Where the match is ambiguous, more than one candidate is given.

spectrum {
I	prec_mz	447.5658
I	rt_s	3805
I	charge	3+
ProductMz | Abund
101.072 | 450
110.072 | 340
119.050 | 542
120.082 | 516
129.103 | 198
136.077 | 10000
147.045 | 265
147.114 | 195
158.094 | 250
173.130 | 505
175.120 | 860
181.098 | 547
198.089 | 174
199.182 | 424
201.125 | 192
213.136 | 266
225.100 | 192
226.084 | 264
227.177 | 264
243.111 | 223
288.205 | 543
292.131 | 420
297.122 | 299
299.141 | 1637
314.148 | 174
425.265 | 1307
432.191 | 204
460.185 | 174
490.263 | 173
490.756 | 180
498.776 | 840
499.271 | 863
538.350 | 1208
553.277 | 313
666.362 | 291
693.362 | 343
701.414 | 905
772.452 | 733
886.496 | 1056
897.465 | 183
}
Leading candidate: YYQNAYLHLR (high, 99%)
PTMs: none
Molecular formula: C63H89N17O16
Theoretical neutral mass: 1339.6673 Da
Matched intensity: 74%
Bonds covered: 7 of 9
Protein: Alpha-2-macroglobulin-like protein 1 (A2ML1, A8K2U0)
Residues: 434-443
Protein's organism: Homo sapiens
Precursor neutral mass: 1339.676 Da
Interpreted peaks:
| m/z | ion |
|---|---|
| 175.120 | y1 |
| 288.205 | y2 |
| 425.265 | y3 |
| 213.136 | y3++ |
| 538.350 | y4 |
| 701.414 | y5 |
| 772.452 | y6 |
| 886.496 | y7 |
| 158.094 | y1-NH3 |
| 499.271 | y8-NH3++ |
| 299.141 | a2 |
| 243.111 | int QN |
| 292.131 | int YQ |
| 314.148 | int QNA |
| 101.072 | Q immonium |
| 110.072 | H immonium |
| 136.077 | Y immonium |

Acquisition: Source species: Homo sapiens. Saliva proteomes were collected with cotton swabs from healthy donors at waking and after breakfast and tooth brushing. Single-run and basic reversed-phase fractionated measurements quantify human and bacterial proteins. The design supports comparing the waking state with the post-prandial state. Sample conditions: material: saliva; clinical group: healthy; fraction: 4. The digesting enzyme was trypsin. The data were collected using HCD fragmentation.